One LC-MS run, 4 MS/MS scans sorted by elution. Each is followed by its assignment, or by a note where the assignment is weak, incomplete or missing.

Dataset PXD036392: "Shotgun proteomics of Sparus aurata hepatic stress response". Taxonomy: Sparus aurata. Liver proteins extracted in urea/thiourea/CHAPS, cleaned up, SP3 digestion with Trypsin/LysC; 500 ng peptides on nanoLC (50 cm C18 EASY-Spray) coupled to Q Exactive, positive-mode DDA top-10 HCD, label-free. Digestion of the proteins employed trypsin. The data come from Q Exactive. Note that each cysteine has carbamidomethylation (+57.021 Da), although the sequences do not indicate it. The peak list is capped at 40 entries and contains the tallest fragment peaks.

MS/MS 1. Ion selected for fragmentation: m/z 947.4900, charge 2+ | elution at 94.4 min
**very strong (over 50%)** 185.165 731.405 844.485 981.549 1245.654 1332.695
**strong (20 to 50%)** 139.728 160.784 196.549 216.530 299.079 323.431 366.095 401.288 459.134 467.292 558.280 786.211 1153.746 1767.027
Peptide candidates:
1) IVEGYSYTHLSAGDLLR	90%
Peak identities: a2 = 185.165, y3 = 401.288, y7 = 731.405, y8 = 844.485, y9 = 981.549, y11 = 1245.654, y12 = 1332.695

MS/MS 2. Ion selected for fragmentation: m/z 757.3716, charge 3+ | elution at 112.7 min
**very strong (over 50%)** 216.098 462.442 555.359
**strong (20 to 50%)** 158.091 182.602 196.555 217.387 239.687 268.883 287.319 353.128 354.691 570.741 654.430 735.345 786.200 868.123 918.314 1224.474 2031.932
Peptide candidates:
1) SQPYDKYDEVEFDVPIGIR	60%
Peak identities: y1-NH3 = 158.091, b2 = 216.098, y5 = 555.359, y6 = 654.430

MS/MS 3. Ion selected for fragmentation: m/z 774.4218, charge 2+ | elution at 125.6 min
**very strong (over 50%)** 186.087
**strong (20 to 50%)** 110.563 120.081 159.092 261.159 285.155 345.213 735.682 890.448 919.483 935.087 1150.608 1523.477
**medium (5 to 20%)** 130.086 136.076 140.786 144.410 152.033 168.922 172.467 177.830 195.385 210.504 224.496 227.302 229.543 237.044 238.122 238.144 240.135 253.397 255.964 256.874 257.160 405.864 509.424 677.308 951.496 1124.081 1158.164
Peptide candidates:
1) ANVLFIFNFHPTK	90%
Peak identities: immonium F = 120.081, y1-NH3 = 130.086, b2 = 186.087, a3 = 257.160, b3 = 285.155, y3 = 345.213, y7 = 890.448, y9 = 1150.608

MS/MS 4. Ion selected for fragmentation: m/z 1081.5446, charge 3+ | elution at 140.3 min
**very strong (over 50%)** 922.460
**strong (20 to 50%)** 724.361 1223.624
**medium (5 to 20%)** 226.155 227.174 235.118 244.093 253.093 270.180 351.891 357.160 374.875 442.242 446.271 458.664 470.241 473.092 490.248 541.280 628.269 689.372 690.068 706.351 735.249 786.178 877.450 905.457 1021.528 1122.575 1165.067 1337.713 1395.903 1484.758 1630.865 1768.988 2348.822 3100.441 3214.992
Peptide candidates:
1) VGLLSMANAGPNTNGSQFFITTVPTPHLDDK	90%
Peak identities: int LL = 227.174, int PH = 235.118, b3 = 270.180, y4 = 490.248, y6-H2O = 706.351, y6 = 724.361, y8 = 922.460, y9 = 1021.528, y10 = 1122.575, y21++ = 1165.067, y11 = 1223.624